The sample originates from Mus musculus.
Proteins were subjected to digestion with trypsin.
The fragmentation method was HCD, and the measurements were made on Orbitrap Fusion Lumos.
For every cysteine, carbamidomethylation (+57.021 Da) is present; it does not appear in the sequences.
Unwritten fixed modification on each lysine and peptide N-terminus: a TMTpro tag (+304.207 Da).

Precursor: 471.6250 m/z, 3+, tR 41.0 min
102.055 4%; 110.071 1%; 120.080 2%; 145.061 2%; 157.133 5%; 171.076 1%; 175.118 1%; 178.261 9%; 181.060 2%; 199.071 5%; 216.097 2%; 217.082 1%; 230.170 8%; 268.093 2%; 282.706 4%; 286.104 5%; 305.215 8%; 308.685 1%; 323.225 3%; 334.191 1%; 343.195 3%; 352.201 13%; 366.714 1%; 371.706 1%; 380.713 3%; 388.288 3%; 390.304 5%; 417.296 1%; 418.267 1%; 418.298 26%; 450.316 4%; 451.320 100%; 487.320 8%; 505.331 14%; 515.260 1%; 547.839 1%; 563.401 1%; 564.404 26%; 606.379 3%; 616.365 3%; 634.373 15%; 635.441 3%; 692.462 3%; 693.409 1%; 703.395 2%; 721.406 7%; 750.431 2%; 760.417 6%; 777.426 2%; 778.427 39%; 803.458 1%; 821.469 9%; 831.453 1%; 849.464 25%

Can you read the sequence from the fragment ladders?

The precursor has m/z 471.6250 and charge 3+, which gives a neutral mass of 1411.853 Da.

The y ions, taken from the C-terminus, build up from water plus a proton (19.018):
y1 451.320: +432.302 = K(+304.21)
y2 564.404: +113.084 = L/I
y3 635.441: +71.037 = A
y4 692.462: +57.021 = G
The whole peptide (MH+) lies 720.40 above the last y ion, matching a stretch of undetermined residues

b series from the N-terminal end, starting value H+ (1.007):
b1 418.298: +417.291 = L/I with the terminal +304.21
b2 505.331: +87.033 = S
b3 634.373: +129.042 = E
b4 721.406: +87.033 = S
b5 778.427: +57.021 = G
b6 849.464: +71.037 = A
MH+ minus water minus the last b ion: 545.39 = perhaps K(+304.21) + L/I (order unknown)

The peptide that matches is LSESGAIK, with a calculated mass of 1411.853 Da. The ladders do not distinguish L from I.

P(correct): 99%
What each peak is:
* 451.320 = y1
* 564.404 = y2
* 282.706 = y2^2
* 635.441 = y3
* 692.462 = y4
* 418.298 = b1
* 505.331 = b2
* 634.373 = b3
* 721.406 = b4
* 778.427 = b5
* 849.464 = b6
* 487.320 = b2-18
* 616.365 = b3-18
* 703.395 = b4-18
* 760.417 = b5-18
* 831.453 = b6-18
* 390.304 = a1
* 606.379 = a3
* 693.409 = a4
* 750.431 = a5
* 821.469 = a6
* 145.061 = int SG
* 199.071 = int SE-18
* 216.097 = int SGA
* 217.082 = int SE
* 102.055 = imm E
* 305.215 = tag ion